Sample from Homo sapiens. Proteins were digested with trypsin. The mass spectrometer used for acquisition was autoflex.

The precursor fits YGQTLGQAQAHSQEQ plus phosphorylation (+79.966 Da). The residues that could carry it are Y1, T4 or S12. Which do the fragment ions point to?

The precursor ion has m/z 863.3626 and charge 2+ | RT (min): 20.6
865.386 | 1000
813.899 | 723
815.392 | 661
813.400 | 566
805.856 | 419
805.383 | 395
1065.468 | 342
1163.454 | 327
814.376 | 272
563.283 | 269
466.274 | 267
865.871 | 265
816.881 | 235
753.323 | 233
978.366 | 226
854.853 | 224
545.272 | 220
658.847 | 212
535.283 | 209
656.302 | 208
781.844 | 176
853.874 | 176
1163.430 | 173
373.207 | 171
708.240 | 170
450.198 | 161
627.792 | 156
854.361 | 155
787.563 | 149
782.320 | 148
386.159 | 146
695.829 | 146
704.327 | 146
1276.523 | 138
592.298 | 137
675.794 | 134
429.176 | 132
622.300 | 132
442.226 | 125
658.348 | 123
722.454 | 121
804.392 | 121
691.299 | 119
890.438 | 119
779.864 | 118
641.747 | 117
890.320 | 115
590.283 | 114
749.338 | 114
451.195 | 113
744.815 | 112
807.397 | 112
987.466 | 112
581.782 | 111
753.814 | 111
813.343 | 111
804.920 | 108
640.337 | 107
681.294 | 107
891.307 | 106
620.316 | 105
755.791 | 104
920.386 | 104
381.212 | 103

b5 at 563.283, y8 at 978.366 and y10 at 1163.454: consistent with S12, not with T4. The evidence from b5 at 563.283, y13²⁺ at 753.323 and y10 at 1163.454 fits S12 and not Y1. Localized to S12: YGQTLGQAQAHS[Phospho]QEQ.

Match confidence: very high, 99%
Ion assignments: 1065.468 is y10-H3PO4; 1163.454 is y10; 814.376 is precursor-H3PO4²⁺; 563.283 is b5; 753.323 is y13²⁺; 978.366 is y8; 854.853 is precursor-NH3²⁺; 545.272 is b5-H2O; 781.844 is y14²⁺; 708.240 is y5; 450.198 is b4; 854.361 is precursor-H2O²⁺; 704.327 is y13-H3PO4²⁺; 1276.523 is y11; 890.320 is y7-NH3; 744.815 is y13-NH3²⁺; 681.294 is y6-H3PO4; 620.316 is b6